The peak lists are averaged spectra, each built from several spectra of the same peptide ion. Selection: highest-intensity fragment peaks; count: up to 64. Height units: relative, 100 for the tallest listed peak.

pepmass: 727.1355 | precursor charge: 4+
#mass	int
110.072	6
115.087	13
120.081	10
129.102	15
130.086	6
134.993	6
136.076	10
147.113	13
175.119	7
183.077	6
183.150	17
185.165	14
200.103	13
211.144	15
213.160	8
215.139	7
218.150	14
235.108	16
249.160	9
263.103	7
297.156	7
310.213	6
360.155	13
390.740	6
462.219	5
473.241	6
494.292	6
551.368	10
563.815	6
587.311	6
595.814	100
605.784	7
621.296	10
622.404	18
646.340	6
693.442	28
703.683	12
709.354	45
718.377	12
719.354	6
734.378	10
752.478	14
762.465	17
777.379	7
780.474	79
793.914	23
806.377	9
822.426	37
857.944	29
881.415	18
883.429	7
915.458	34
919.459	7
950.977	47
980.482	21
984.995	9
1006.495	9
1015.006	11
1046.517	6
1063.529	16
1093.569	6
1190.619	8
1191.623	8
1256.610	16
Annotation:
  129.102 y1-H2O
  130.086 y1-NH3
  147.113 y1
  183.150 internal PI-CO
  200.103 internal QA
  211.144 internal PI
  218.150 y2
  297.156 internal PQA
  390.740 b8^2
  462.219 y4
  494.292 b10-H2O^2
  551.368 b5
  622.404 b6
  646.340 y6
  693.442 b7
  709.354 y20^3
  752.478 a8
  762.465 b8-H2O
  777.379 y7
  780.474 b8
  793.914 y14^2
  822.426 y15^2
  857.944 y16^2
  915.458 y17^2
  950.977 y18^2
  1006.495 y19-NH3^2
  1015.006 y19^2
  1063.529 y20^2
Top candidate: ARPILAASPQADAGPSLRDQIMALDEAK
Confidence: confident, 99%
Other contenders: none
PTMs: none
Cleavages seen: 15 of 27

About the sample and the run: Species of origin: Escherichia coli. The spectra were recorded with HCD fragmentation.